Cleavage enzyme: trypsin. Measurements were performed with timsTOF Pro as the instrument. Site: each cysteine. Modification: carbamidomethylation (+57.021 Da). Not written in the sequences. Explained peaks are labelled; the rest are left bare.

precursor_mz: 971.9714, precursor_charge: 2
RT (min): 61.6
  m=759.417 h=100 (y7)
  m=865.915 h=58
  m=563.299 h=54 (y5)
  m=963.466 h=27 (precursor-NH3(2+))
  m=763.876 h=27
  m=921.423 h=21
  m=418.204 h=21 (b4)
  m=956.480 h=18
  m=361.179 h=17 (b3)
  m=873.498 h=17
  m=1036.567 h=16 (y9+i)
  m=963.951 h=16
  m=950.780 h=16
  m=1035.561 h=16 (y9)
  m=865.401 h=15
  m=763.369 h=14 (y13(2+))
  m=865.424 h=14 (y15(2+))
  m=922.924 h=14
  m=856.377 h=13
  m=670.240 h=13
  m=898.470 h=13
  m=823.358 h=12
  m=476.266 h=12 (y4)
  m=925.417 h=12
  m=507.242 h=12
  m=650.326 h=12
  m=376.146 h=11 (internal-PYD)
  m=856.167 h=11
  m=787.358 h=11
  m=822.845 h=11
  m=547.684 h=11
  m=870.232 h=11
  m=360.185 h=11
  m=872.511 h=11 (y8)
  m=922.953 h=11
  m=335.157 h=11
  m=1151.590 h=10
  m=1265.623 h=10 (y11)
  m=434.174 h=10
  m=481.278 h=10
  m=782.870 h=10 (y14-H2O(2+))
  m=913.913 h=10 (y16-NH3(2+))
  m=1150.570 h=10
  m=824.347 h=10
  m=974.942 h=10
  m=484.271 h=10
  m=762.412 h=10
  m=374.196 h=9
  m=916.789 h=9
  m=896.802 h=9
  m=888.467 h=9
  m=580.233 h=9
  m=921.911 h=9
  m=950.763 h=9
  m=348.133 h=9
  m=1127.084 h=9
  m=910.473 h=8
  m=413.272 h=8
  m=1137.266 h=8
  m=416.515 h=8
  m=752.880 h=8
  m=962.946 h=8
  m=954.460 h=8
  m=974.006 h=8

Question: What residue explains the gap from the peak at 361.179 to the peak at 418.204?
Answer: The gap equals 57.025 and corresponds to glycine (G), which has a residue mass of 57.021.

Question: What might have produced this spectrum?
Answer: VNFGPYDN(+0.98)YIPVSELSK
Confidence: firm

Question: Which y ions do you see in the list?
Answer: y4, y5, y7, y8, y9, y11, y13 and y15.

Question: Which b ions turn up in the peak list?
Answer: b3 and b4.

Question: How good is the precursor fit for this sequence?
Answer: Calculation gives m/z 971.9753, hence an error of -4.0 ppm.